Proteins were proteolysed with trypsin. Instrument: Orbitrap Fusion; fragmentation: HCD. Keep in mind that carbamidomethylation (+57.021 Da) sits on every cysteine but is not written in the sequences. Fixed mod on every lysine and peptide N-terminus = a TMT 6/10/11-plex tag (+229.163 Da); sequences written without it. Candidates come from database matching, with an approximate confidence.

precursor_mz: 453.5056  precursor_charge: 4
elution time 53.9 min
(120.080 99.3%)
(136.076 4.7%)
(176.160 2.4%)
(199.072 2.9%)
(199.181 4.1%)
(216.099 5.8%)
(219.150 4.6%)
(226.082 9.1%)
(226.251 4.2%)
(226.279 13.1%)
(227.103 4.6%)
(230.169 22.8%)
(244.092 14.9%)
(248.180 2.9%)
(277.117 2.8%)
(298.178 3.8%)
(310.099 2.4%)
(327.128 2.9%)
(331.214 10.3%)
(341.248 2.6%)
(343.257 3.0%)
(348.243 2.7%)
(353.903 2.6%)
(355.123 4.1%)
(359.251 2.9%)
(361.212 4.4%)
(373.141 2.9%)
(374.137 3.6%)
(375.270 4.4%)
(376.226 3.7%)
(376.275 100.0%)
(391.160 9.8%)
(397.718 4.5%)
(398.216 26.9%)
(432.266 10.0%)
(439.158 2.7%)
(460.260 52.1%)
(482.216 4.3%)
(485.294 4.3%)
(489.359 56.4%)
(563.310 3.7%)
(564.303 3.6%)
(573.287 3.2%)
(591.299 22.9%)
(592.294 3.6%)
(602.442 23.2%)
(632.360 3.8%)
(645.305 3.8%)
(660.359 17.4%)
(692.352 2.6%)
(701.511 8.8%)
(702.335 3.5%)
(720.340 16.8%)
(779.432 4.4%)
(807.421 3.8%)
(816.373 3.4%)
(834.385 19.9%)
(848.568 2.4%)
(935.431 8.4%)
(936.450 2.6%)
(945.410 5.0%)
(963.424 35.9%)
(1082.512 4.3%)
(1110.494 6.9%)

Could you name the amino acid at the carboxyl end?
Lysine, written K.

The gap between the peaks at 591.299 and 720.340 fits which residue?
A residue mass of 129.043, that of glutamate (E), matches the observed gap of 129.041.

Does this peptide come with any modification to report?
No, none.

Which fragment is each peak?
{"120.080": "imm(F)", "216.099": "int EN-CO", "226.082": "int EN-H2O", "230.169": "intact tag", "244.092": "int EN", "277.117": "int EF", "331.214": "b1", "359.251": "y1-NH3", "376.275": "y1", "391.160": "int NEF", "432.266": "a2", "460.260": "b2", "489.359": "y2", "563.310": "a3", "573.287": "b3-H2O", "591.299": "b3", "602.442": "y3", "701.511": "y4", "702.335": "b4-H2O", "720.340": "b4", "816.373": "b5-H2O", "834.385": "b5", "848.568": "y5", "935.431": "a6", "945.410": "b6-H2O", "963.424": "b6", "1110.494": "b7"}

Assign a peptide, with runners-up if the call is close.
* TEMENEFVLIK - 99%

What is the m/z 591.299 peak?
For m/z 591.299, the assignment is b3: the first 3 residues (TEM), charge 1+.

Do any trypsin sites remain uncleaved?
Zero.

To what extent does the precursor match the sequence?
Calculated m/z 453.5061 implies an error of -1.1 ppm.

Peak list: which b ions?
b1, b2, b3, b4, b5, b6 and b7.